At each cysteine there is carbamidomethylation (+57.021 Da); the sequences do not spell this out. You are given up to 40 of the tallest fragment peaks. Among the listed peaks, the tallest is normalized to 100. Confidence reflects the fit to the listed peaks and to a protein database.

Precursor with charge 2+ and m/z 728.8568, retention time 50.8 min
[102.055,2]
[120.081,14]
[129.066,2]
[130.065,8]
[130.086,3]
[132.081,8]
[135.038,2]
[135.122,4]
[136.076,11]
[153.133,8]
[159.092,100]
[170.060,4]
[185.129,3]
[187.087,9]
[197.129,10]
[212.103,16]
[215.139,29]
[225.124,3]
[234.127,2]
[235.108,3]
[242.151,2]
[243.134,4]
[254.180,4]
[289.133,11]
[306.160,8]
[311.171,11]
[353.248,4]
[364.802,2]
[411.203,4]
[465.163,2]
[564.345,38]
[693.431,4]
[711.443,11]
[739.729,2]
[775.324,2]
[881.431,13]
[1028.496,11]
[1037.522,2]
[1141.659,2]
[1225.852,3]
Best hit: ELWFSDDPNVTK[+6.0201] (almost certain)
Modifications: a heavy SILAC label on K12 | Formula: C60[13C]6H95N15O22 | Share of listed intensity explained: 71% | Cleavages seen: 7 of 11 | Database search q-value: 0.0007 | Organism: Mus musculus
Fragment matches:
[102.055,2] "a1+"
[120.081,14] "Imm-F"
[129.066,2] "unknown"
[130.065,8] "unknown"
[130.086,3] "unknown"
[132.081,8] "unknown"
[135.038,2] "unknown"
[135.122,4] "y1-H2O+"
[136.076,11] "unknown"
[153.133,8] "y1+"
[159.092,100] "Imm-W"
[170.060,4] "unknown"
[185.129,3] "unknown"
[187.087,9] "unknown"
[197.129,10] "unknown"
[212.103,16] "int(PN)"
[215.139,29] "a2+"
[225.124,3] "b2-H2O+"
[234.127,2] "unknown"
[235.108,3] "int(FS)"
[242.151,2] "unknown"
[243.134,4] "b2+"
[254.180,4] "y2+"
[289.133,11] "unknown"
[306.160,8] "unknown"
[311.171,11] "int(PNV)"
[353.248,4] "y3+"
[364.802,2] "unknown"
[411.203,4] "b3-H2O+"
[465.163,2] "int(FSDD)"
[564.345,38] "y5+"
[693.431,4] "unknown"
[711.443,11] "unknown"
[739.729,2] "unknown"
[775.324,2] "unknown"
[881.431,13] "y8+"
[1028.496,11] "y9+"
[1037.522,2] "unknown"
[1141.659,2] "unknown"
[1225.852,3] "unknown"

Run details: The sample is from Mus musculus. Sample conditions: treatment: germ-free. The enzyme used for digestion was trypsin. The fragments were produced by HCD.